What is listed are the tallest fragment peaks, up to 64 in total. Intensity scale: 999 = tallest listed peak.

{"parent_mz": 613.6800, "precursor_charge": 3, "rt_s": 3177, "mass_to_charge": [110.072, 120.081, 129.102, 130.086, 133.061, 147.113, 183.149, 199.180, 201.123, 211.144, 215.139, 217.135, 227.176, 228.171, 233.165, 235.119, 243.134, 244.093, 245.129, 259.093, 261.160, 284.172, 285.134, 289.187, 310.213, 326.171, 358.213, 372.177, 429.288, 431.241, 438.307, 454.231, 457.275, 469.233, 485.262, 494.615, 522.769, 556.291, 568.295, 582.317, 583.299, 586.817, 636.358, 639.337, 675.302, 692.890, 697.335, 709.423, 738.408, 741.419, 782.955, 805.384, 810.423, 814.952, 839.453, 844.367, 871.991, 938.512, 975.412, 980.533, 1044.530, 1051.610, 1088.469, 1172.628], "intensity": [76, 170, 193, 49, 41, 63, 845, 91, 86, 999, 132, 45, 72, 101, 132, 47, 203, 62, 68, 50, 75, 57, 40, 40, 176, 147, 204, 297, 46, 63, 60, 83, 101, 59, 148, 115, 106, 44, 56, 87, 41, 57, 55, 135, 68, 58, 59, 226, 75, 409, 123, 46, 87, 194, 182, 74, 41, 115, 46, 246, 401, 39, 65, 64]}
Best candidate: PLFPLVKPHINFM(+15.99)AAK
Certainty: probable
Mods: oxidation on M13 | Calculated mass: 1838.0277 Da | Precursor error: -5.2 ppm | Backbone bonds with an ion: 9 of 15 | From protein: Insulin-degrading enzyme (IDE, P14735) | Taxon: Homo sapiens | Measured neutral mass: 1838.018 Da
Matched peaks:
211.144: b2
183.149: a2
741.419: y13 2+
1044.530: y9
980.533: y9-CH4SO
709.423: y13-CH4SO 2+
358.213: b3
814.952: y14 2+
129.102: y1-H2O
310.213: internal-PLV
120.081: imm(F)
233.165: internal-LF-CO
782.955: y14-CH4SO 2+
494.615: y13 3+
522.769: y9 2+
228.171: internal-VK
810.423: y7
201.123: y2-NH3
110.072: imm(H)
261.160: internal-LF
245.129: internal-FP
1172.628: y10
147.113: y1
438.307: internal-PLVK
697.335: y6
692.890: y12 2+
586.817: y10 2+
130.086: y1-NH3
235.119: internal-PH
217.135: internal-FP-CO
289.187: y3

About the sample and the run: The sample material stems from Homo sapiens. Fragmentation type: HCD.